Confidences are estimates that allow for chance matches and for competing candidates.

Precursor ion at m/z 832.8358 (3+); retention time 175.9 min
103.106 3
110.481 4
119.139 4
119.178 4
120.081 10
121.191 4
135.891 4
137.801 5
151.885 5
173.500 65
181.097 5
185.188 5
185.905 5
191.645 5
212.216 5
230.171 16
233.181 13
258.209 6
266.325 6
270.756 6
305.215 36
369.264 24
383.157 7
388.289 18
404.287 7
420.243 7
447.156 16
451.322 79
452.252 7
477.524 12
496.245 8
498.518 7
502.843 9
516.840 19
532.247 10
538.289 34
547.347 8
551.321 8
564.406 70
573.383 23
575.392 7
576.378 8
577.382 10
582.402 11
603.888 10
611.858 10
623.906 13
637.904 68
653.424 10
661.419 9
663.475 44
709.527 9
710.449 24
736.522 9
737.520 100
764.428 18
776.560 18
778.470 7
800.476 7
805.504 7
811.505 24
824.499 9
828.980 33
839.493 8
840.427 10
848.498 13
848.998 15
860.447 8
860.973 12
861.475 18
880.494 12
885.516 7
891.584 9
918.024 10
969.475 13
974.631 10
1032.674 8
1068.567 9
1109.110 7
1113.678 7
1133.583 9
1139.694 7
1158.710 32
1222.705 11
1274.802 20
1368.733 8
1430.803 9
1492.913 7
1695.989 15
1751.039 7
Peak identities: intact tag 305.215 | b1(2+) 369.264 | internal PSM(+15.99)D 447.156 | y1 451.322 | b4(2+) 516.840 | internal PPTLE 538.289 | y2 564.406 | b5(2+) 573.383 | y8(2+) 611.858 | b6(2+) 637.904 | y3 663.475 | a1 709.527 | b1 737.520 | y4 776.560 | parent-64(3+) 811.505 | y13-64(2+) 848.498 | y13-64(2+) M+1 848.998 | b10(2+) 860.973 | b10(2+) M+1 861.475 | y13(2+) 880.494 | y5 891.584 | b4 1032.674 | y8-64 1158.710 | y8 1222.705 | b6 1274.802 | y13-64 1695.989
ID: (+304.21)-K(+304.21)PPTLEPSM(+15.99)DIVLK(+304.21)
Estimated confidence: firm, 99%
PTMs: a TMTpro tag on the N-terminus, a TMTpro tag on K1, oxidation on M9 and a TMTpro tag on K14 | Precursor mass error: +0.0 ppm | Share of listed intensity explained: 54% | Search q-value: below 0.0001 | From protein: Ribosome-binding protein 1 (Rrbp1, Q99PL5) | Location: 1299-1312 | Precursor neutral mass: 2495.486 Da

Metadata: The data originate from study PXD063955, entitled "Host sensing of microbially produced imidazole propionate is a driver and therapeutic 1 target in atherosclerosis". The sample was taken from Mus musculus. The proteins underwent trypsin digestion. The mass spectrometer used was Orbitrap Fusion, with HCD as the fragmentation method.